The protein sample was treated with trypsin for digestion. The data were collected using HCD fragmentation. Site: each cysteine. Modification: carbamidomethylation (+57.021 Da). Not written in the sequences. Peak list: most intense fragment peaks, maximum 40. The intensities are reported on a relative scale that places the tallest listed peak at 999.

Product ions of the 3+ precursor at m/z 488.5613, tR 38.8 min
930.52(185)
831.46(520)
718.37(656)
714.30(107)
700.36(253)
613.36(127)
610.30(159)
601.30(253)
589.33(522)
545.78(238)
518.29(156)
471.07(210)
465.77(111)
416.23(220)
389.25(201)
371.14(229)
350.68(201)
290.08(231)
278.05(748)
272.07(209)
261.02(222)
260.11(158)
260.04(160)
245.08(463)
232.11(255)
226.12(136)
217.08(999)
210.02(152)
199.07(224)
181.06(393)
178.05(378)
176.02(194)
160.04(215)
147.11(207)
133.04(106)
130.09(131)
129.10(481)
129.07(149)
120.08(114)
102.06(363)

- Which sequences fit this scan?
  DEECVLEAENKK
Posterior probability: 99%
Other possibilities: none

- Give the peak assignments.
  147.11: y1, 389.25: y3, 518.29: y4, 589.33: y5, 718.37: y6, 831.46: y7, 416.23: y7^2+, 930.52: y8, 465.77: y8^2+, 545.78: y9^2+, 610.30: y10^2+, 245.08: b2, 129.10: y1-H2O, 130.09: y1-NH3, 700.36: y6-H2O, 350.68: y6-H2O^2+, 601.30: y10-H2O^2+, 217.08: a2, 232.11: internal CV-CO, 260.11: internal CV, 272.07: internal EC-H2O, 290.08: internal EC, 102.06: imm(E), 133.04: imm(C(cam))

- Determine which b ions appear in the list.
  b2.

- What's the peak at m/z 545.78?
  You are looking at y9^2+ at m/z 545.78, which corresponds to the last 9 residues (CVLEAENKK), charge 2+.

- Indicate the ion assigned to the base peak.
  Identity of m/z 217.08: a2 - the first 2 residues (DE), charge 1+, minus CO.

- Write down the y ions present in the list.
  y1, y3, y4, y5, y6, y7, y8, y9 and y10.